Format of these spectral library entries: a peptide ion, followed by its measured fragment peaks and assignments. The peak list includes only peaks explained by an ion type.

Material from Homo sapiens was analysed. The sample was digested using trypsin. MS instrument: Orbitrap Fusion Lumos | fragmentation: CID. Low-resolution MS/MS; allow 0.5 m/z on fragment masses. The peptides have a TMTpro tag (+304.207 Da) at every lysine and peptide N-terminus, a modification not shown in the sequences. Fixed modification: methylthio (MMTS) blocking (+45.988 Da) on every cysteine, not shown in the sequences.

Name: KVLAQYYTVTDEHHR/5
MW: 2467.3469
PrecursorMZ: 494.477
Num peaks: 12
397.87 15 y6(2+)
418.95 45 b2(2+)
441.07 12 y10(3+)
447.51 14 y7(2+)
475.39 85 b3(2+)
510.96 65 b4(2+)
570.41 8 y9-18(2+)
574.82 66 b5(2+)
579.54 96 y9(2+)
656.39 45 b6(2+)
661.03 100 y10(2+)
725.07 16 y11(2+)
Assignment confidence: 0.99

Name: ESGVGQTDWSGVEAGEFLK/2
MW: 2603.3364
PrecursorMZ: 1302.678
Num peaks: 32
451.39 28 y1
564.39 12 y2
649.42 8 a4
677.40 18 b4
711.53 18 y3
840.44 10 y4
862.46 21 b6
897.52 32 y5
968.55 39 y6
1078.56 98 b8
1097.61 42 y7
1196.76 9 y8
1236.60 8 a9 or y9-17
1253.72 37 y9
1254.81 8 y9 13C
1264.62 26 b9
1265.54 8 b9 13C
1340.75 36 y10
1351.62 26 b10
1408.69 14 b11
1507.75 34 b12
1526.82 100 y11
1527.80 24 y11 13C
1636.76 34 b13
1637.73 10 b13 13C
1641.83 15 y12
1707.70 23 b14
1708.75 10 b14 13C
1742.81 14 y13
1893.85 21 b16
1927.91 25 y15
1928.94 11 y15 13C
Assignment confidence: 0.99

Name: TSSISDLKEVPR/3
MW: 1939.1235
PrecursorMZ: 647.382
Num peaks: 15
272.17 7 y2
371.22 20 y3
372.31 3 y3 13C
523.52 100 y6(2+)
562.39 4 b3-18
580.49 6 b3
641.46 15 p-18(3+)
693.43 5 b4
721.19 6 b8(2+)
768.14 9 y11(2+)
785.58 54 b9(2+)
835.10 33 b10(2+)
895.45 43 b6
896.45 16 b6 13C
1045.67 3 y6
Assignment confidence: 0.99

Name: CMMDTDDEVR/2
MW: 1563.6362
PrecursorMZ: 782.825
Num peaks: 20
274.21 36 y2
403.16 37 y3
454.26 15 b1
518.30 55 y4
585.26 12 b2
716.23 15 b3
734.31 85 y6
735.34 13 y6 13C
774.01 44 p-18(2+)
831.34 100 b4
832.38 18 b4 13C
980.40 9 y8
1047.39 78 b6
1048.37 10 b6 13C
1111.36 11 y9
1162.38 51 b7
1163.42 9 b7 13C
1291.45 67 b8
1292.45 9 b8 13C
1390.53 17 b9
Assignment confidence: 0.99

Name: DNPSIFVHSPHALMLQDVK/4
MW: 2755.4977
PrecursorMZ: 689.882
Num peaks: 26
397.32 5 y4(2+)
451.30 66 y1
452.18 11 y1 13C
536.58 18 b12(3+)
550.41 25 y2
551.42 5 y2 13C
574.11 31 b13(3+)
608.32 16 b8(2+)
617.87 48 b14(3+)
655.60 36 b15(3+)
665.42 37 y3
666.43 11 y3 13C
698.29 19 b16(3+)
736.70 100 b17(3+)
768.57 6 b11(2+)
769.74 62 b18(3+)
772.03 4 y11(2+)
776.46 5 y4-17
793.44 21 y4
794.44 7 y4 13C
831.51 7 b5
840.69 14 y12(2+)
860.60 19 b13(2+)
906.64 6 y5
926.20 20 b14(2+)
982.45 9 b15(2+)
Assignment confidence: 0.99

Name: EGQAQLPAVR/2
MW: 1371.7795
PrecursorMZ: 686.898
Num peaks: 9
434.28 32 b1
442.28 28 y4
619.33 22 b3
678.06 100 p-18(2+)
754.45 10 y7
818.42 21 b5
931.56 57 b6
939.51 42 y9
1198.70 18 b9
Assignment confidence: 0.99